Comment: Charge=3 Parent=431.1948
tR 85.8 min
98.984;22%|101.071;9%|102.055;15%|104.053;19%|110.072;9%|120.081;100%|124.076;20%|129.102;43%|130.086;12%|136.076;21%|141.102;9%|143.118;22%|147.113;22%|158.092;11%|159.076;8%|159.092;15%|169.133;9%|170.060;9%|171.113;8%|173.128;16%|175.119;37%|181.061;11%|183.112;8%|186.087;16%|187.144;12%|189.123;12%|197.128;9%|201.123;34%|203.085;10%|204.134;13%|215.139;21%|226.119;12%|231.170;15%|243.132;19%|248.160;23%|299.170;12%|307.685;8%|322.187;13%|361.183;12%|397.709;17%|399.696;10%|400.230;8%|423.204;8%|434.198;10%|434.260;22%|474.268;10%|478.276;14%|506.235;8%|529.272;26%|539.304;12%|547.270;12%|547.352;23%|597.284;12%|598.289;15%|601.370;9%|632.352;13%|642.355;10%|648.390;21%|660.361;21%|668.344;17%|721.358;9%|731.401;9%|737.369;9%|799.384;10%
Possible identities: {"FDETMEAH(cam)VR": "40%", "something unlisted": "60%"}
Explained peaks: imm E 102.06; imm M 104.05; imm H 110.07; imm F 120.08; y1-17 158.09; y1 175.12; y8-18^2+ 506.24; y4 539.30; y5 668.34; y6 799.38

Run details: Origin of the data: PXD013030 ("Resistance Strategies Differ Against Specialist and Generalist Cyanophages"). Conditions of this sample: organism: Synechococcus; treatment: cyanophage infection. enzyme=trypsin. Instrument = Q Exactive; fragmentation = HCD.